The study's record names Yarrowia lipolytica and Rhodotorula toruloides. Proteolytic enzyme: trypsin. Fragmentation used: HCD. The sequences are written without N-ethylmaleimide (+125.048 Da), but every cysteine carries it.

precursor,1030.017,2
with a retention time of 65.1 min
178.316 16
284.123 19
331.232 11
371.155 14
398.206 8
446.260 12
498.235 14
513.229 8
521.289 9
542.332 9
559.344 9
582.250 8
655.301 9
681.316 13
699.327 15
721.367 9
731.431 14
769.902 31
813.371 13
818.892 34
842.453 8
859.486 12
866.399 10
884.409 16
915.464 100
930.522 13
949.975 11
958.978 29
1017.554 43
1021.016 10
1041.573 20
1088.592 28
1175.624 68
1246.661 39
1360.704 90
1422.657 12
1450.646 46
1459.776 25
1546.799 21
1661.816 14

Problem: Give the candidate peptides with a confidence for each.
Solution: AASPADSVNASASAQTALDALK (prob. 99%)

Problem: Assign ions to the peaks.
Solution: int PAD at 284.123 | y3 at 331.232 | int SPAD at 371.155 | b5 at 398.206 | y4 at 446.260 | b6 at 513.229 | y5 at 559.344 | b7-H2O at 582.250 | b8-H2O at 681.316 | b8 at 699.327 | y7 at 731.431 | b9 at 813.371 | y8-NH3 at 842.453 | y8 at 859.486 | b10-H2O at 866.399 | b10 at 884.409 | y19 2+ at 915.464 | y9 at 930.522 | y20-H2O 2+ at 949.975 | y20 2+ at 958.978 | y10 at 1017.554 | precursor-H2O 2+ at 1021.016 | y11 at 1088.592 | y12 at 1175.624 | y13 at 1246.661 | y14 at 1360.704 | y15 at 1459.776 | y16 at 1546.799 | y17 at 1661.816